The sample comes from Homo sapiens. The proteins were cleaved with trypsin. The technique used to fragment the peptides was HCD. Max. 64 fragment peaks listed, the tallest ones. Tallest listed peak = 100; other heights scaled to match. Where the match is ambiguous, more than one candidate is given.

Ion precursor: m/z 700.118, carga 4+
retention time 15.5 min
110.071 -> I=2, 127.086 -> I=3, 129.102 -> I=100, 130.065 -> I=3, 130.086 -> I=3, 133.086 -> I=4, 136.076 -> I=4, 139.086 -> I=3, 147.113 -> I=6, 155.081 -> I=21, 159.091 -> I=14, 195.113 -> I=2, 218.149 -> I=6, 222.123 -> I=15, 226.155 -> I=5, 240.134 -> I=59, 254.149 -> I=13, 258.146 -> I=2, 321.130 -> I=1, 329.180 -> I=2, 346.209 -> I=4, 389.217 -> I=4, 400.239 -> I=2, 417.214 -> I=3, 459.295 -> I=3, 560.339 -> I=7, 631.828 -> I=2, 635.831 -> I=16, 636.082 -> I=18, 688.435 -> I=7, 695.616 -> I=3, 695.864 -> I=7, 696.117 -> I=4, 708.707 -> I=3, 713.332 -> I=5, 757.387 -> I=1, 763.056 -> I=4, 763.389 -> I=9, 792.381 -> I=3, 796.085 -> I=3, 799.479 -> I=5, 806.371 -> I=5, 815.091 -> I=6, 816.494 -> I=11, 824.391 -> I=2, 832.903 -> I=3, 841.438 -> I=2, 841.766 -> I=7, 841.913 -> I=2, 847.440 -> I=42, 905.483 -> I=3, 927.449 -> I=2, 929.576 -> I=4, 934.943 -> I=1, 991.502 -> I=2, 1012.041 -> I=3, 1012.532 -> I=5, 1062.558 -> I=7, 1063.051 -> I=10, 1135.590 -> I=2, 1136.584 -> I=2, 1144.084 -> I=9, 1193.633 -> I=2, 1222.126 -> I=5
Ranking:
1. EKPGVYTNVC(cam)RYTNWIQKTIQAK (0.99)
Modifications: carbamidomethylation on C10
Molecular formula: C125H197N35O36S
Theoretical neutral mass: 2796.4381 Da
Explained intensity: 86%
Backbone bonds with an ion: 16 of 22
Assignments: int(PG-CO) 127.086 | y1-H2O 129.102 | y1-NH3 130.086 | Y immonium 136.076 | y1 147.113 | int(PG) 155.081 | W immonium 159.091 | y2 218.149 | int(KP) 226.155 | b2-H2O 240.134 | int(PGV) 254.149 | b2 258.146 | y3-NH3 329.180 | y3 346.209 | y7-NH3++ 400.239 | int(PGVY) 417.214 | y4 459.295 | y5 560.339 | y21++++ 635.831 | y21++++ isotope 636.082 | y6 688.435 | prec-H2O++++ 695.616 | prec-NH3++++ 695.864 | prec-NH3++++ isotope 696.117 | y17+++ 708.707 | b7-H2O 757.387 | y18+++ 763.056 | y18+++ isotope 763.389 | y19+++ 796.085 | y7-NH3 799.479 | y20+++ 815.091 | y7 816.494 | b14-H2O++ 832.903 | b14++ 841.913 | y21+++ 847.440 | y14++ 905.483 | y8 929.576 | b15++ 934.943 | y16++ 1012.041 | y17++ 1062.558 | y17++ isotope 1063.051 | y18-NH3++ 1135.590 | y18++ 1144.084 | y19++ 1193.633 | y20++ 1222.126